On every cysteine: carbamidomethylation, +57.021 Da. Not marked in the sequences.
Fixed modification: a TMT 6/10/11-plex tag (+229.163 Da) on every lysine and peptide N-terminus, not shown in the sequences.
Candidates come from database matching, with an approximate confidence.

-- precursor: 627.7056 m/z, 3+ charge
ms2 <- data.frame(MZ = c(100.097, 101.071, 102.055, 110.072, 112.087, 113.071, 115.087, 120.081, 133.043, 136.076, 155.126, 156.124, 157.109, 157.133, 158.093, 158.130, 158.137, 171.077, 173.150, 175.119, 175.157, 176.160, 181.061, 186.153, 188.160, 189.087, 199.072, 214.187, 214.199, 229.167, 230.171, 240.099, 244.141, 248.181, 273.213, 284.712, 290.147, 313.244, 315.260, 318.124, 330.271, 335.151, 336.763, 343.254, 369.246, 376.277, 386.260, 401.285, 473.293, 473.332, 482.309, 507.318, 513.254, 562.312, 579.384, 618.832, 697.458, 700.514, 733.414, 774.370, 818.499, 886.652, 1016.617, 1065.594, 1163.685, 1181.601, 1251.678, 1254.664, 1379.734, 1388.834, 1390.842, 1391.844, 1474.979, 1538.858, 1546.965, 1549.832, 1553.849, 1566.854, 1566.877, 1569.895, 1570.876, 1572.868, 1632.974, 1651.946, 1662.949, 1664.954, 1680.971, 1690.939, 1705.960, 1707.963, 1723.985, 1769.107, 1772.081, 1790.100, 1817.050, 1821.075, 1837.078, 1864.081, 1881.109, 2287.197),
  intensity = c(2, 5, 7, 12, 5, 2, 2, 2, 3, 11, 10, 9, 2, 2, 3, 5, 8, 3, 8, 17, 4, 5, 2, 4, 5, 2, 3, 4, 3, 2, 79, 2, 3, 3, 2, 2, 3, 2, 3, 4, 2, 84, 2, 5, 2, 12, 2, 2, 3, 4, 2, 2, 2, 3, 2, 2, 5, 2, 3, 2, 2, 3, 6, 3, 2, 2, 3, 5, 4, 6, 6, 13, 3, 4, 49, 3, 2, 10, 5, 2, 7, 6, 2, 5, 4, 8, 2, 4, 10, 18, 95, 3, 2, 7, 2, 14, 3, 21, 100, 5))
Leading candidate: LKTLCKDCR
Confidence in the match: 0.98
Modifications: only the fixed ones
Monoisotopic mass: 1880.0944 Da
Precursor error: +0.3 ppm
Explained intensity: 43%
Bonds covered: 5 of 8
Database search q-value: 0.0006
Source protein: Methyl-CpG-binding domain protein 1 (MBD1, Q9UIS9)
Position in protein: 150-158
Species: Homo sapiens
Neutral mass: 1880.095 Da
Peaks accounted for: 112.087 -> immonium R-NH3 | 133.043 -> immonium C(cam) | 157.109 -> y1-H2O | 158.093 -> y1-NH3 | 175.119 -> y1 | 230.171 -> intact tag | 315.260 -> a1 | 318.124 -> y2-NH3 | 335.151 -> y2 | 343.254 -> b1 | 401.285 -> b3^2+ | 700.514 -> b2 | 1181.601 -> y7 | 1538.858 -> y8 | 1546.965 -> b7 | 1881.109 -> prec

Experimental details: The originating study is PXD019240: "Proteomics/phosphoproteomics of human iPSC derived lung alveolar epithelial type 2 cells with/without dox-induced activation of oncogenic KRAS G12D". Sample origin: Homo sapiens. Experimental condition: strain: iPSC line with NKX2-1 GFP and SFTPC tdTomato reporters; material: iPSC-derived alveolar epithelial type 2 cells; genotype: doxycycline-inducible KRAS G12D in AAVS1; extract: whole proteome; tmt mix: doxycycline vs vehicle. For digestion, trypsin was used. Instrument: Q Exactive HF-X. Peaks come from MaxQuant's processed lists, in which most multiply charged fragments are given as 1+.